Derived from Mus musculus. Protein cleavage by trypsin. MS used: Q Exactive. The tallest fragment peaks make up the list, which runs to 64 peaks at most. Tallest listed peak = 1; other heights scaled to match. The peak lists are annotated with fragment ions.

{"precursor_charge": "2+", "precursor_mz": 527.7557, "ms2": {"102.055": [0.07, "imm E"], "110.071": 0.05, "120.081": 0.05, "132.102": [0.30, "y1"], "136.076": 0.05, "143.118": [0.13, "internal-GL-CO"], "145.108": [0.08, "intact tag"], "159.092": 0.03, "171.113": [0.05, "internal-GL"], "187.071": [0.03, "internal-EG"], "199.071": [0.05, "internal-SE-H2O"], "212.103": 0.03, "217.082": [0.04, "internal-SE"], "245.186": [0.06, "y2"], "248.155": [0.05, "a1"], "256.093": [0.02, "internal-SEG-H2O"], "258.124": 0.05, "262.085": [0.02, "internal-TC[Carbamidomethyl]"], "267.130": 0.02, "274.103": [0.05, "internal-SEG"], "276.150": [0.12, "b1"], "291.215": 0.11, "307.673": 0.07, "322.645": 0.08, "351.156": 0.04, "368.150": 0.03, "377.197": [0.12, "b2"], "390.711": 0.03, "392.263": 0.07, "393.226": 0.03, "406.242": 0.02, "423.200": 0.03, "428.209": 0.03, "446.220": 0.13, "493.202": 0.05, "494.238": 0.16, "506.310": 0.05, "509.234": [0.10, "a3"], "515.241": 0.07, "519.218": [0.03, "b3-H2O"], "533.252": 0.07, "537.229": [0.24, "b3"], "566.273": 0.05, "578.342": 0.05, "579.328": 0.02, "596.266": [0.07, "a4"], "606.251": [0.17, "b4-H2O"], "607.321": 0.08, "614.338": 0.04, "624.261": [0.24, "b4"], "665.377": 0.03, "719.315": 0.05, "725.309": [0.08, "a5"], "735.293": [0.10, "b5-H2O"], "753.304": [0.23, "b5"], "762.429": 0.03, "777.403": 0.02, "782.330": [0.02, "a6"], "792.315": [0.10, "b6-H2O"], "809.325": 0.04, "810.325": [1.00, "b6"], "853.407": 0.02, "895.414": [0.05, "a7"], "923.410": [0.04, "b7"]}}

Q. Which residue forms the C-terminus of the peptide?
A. Leucine or isoleucine [L/I].

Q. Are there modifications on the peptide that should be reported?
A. Yes. What should be reported: an iTRAQ 4-plex tag on the N-terminus and carbamidomethylation on C3.

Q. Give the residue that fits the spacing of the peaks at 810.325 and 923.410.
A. Observed 113.085, residue mass 113.084, matched to leucine or isoleucine (L/I).

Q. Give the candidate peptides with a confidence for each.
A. [iTRAQ4plex]-MTC[Carbamidomethyl]SEGLL (0.99)

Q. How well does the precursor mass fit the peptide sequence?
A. Calc. m/z 527.7551, error +1.1 ppm.